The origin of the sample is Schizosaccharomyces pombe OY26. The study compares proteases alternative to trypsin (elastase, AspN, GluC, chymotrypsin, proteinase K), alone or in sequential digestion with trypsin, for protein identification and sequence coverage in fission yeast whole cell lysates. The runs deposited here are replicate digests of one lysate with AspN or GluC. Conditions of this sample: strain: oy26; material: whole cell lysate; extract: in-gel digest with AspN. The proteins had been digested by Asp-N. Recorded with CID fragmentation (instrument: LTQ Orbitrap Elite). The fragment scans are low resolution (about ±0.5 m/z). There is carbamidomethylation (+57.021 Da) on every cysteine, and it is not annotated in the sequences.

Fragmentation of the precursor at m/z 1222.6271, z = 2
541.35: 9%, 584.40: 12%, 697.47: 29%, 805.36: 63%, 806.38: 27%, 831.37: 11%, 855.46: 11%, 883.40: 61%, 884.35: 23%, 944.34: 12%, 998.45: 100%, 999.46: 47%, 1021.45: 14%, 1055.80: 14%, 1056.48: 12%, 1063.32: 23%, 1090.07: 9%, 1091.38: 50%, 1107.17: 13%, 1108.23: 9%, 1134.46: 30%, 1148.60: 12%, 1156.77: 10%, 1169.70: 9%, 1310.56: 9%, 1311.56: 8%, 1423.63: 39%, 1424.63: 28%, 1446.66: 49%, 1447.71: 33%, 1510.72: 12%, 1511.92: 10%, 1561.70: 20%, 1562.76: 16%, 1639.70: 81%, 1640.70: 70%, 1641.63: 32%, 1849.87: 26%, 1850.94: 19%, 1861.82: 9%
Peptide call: DRQIALWDPTNLSEPIGGFTTL - 0.99
Modifications: none | Elemental formula: C110H170N28O35 | Monoisotopic mass: 2443.2383 Da | Precursor error: +0.5 ppm | Share of listed intensity explained: 78% | Source protein: Coronin-like protein crn1 (crn1, O13923) | Position in protein: 244-265 | Taxon: Schizosaccharomyces pombe | Measured neutral mass: 2443.240 Da
Fragment annotation: b5 at 584.40, b6 at 697.47, y8 at 805.36, y8 isotope at 806.38, a7 at 855.46, b7 at 883.40, b7 isotope at 884.35, b8 at 998.45, b8 isotope at 999.46, y10 at 1021.45, y11 at 1134.46, b11 at 1310.56, b11 isotope at 1311.56, b12 at 1423.63, b12 isotope at 1424.63, y14 at 1446.66, y14 isotope at 1447.71, b13 at 1510.72, b13 isotope at 1511.92, y15 at 1561.70, y15 isotope at 1562.76, b14 at 1639.70, b14 isotope at 1640.70, b16 at 1849.87, b16 isotope at 1850.94